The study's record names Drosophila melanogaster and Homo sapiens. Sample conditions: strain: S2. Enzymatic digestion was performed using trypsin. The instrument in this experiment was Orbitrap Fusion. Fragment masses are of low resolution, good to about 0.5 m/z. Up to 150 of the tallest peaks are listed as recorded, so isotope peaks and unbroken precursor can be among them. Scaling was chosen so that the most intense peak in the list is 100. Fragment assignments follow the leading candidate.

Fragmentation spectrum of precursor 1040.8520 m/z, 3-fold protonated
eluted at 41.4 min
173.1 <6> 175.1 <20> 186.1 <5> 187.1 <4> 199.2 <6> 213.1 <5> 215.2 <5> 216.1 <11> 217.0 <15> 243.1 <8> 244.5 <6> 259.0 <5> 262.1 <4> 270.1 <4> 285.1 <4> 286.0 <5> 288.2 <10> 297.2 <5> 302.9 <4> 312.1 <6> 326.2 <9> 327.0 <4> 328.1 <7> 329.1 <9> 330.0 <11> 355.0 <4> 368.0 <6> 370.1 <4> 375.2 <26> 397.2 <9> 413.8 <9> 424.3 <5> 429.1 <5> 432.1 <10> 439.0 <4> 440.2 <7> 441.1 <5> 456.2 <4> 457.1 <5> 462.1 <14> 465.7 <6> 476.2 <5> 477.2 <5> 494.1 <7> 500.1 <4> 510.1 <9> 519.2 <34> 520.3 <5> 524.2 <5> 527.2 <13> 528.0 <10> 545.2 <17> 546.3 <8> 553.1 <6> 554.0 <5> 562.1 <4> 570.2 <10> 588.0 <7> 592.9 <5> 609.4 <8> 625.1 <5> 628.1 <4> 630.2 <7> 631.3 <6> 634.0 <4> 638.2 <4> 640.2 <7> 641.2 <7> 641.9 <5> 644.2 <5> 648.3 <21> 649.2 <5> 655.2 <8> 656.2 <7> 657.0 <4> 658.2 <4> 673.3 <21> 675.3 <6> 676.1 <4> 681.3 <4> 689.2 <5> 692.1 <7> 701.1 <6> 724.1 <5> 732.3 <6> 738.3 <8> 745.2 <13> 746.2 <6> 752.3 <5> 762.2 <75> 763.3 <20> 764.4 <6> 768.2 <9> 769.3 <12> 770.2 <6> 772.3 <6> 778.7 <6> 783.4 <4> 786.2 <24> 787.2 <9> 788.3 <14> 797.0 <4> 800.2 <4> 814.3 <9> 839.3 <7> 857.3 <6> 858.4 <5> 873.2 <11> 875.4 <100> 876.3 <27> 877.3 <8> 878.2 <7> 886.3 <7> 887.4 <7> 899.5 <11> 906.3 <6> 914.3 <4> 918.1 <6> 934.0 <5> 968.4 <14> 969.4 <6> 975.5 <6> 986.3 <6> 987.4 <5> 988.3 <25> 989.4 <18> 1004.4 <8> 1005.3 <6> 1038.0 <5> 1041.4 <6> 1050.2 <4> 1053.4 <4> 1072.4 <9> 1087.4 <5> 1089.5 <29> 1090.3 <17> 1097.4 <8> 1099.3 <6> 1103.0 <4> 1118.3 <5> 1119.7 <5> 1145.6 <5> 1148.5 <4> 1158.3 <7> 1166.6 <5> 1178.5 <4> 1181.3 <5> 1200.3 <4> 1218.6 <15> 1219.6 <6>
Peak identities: 175.1 (y(1) +R), 288.2 (y(2) +L), 375.2 (y(3) +S), 462.1 (y(4) +S), 519.2 (y(5) +G), 648.3 (y(6) +E), 762.2 (y(7) +N), 875.4 (y(8) +I), 1089.5 (y(10) +TL), 1218.6 (y(11) +E), 217.0 (b(2) +SE), 432.1 (b(4) +SQ), 545.2 (b(5) +L), 673.3 (b(6) +Q), 786.2 (b(7) +L), 873.2 (b(8) +S), 527.2 (b(5)-H2O), 655.2 (b(6)-H2O), 768.2 (b(7)-H2O), 769.3 (b(7)-NH3), 968.4 (b(9)-H2O), 520.3 (y(5) M+1), 546.3 (b(5) M+1), 649.2 (y(6) M+1), 763.3 (y(7) M+1), 770.2 (b(7)-NH3 M+1), 787.2 (b(7) M+1), 876.3 (y(8) M+1), 1090.3 (y(10) M+1), 1219.6 (y(11) M+1)
Best hit: SESQLQLSLESLEESELETLINEGSSLR
Probability: 0.99
Could also be: n/a
PTMs: none | Precursor error: -0.5 ppm | Protein match: Lysine-specific demethylase 5 (Kdm5, Q9VMJ7)